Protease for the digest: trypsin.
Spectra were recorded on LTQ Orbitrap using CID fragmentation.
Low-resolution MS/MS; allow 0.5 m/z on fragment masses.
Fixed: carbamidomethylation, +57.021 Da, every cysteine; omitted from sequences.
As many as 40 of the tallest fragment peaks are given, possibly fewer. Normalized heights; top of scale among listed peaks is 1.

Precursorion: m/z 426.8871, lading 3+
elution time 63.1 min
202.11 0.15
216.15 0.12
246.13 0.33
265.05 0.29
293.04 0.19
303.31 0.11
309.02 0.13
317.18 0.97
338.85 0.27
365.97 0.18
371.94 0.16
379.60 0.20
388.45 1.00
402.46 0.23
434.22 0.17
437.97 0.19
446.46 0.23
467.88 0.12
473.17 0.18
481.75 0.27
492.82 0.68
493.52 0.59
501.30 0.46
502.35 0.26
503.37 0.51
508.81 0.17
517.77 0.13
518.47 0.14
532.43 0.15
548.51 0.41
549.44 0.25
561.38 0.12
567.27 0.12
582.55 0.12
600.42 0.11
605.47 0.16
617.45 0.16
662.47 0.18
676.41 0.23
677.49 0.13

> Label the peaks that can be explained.
246.13 = y2 +AR, 317.18 = y3 +A, 388.45 = y4 +A, 503.37 = y5 +D, 617.45 = y6 +N, 365.97 = y7(2+) +L, 216.15 = b2 +SK, 434.22 = b4 +FA, 662.47 = b6 +DL, 446.46 = b8(2+) +ND, 481.75 = b9(2+) +A, 532.43 = y10(2+) or b5-17

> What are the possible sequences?
* SKFADLNDAAAR	firm, 99%

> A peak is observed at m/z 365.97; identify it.
The ion observed at m/z 365.97 is y7(2+). It represents the last 7 residues (LNDAAAR), charge 2+.

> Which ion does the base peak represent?
The peak at m/z 388.45 is assigned to y4, which represents the last 4 residues (AAAR), charge 1+.

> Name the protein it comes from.
Glial fibrillary acidic protein (GFAP, Q28115), residues 255 to 266.

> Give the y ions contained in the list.
y2, y3, y4, y5, y6 and y7.